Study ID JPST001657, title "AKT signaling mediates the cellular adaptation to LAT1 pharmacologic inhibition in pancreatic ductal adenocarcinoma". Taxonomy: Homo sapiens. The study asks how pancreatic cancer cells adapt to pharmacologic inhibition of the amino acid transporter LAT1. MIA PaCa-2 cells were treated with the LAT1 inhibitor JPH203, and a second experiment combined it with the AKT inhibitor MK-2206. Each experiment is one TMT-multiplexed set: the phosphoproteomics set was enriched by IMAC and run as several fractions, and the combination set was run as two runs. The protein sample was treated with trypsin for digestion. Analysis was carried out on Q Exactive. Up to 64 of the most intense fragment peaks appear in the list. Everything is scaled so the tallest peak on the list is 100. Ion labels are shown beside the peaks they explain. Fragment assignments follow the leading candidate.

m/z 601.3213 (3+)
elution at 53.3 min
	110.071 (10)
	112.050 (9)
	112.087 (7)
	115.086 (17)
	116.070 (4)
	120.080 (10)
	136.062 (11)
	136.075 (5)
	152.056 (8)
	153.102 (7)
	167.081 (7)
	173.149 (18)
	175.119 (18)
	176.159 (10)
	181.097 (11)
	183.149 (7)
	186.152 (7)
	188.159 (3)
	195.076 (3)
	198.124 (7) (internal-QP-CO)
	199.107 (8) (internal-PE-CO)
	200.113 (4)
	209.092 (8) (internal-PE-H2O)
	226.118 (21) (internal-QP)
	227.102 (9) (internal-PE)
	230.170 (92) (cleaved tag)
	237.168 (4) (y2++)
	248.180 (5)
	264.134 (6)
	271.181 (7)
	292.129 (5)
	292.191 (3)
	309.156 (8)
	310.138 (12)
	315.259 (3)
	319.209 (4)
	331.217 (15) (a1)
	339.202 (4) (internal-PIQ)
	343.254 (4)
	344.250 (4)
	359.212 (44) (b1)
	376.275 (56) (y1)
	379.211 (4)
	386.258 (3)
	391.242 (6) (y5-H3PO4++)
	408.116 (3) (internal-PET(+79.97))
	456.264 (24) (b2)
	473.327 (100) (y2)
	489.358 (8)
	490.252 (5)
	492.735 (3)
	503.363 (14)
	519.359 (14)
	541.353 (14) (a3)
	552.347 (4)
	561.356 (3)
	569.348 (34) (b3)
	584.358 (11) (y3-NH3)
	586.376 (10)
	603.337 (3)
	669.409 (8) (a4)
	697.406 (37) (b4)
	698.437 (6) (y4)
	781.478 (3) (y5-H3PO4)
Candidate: (+229.16)-EPIQPET(+79.97)PQPK(+229.16) - 99%
Modifications: a TMT 6/10/11-plex tag on the N-terminus, phosphorylation on T7 and a TMT 6/10/11-plex tag on K11; Chemical formula: C72[13C]8H131N16[15N]2O26P; Theoretical neutral mass: 1800.9429 Da; Mass error: -0.4 ppm; Bond coverage: 7 of 10; Protein: DNA primase large subunit (PRIM2, P49643); Residues: 464-474; Organism: Homo sapiens; Neutral mass: 1800.942 Da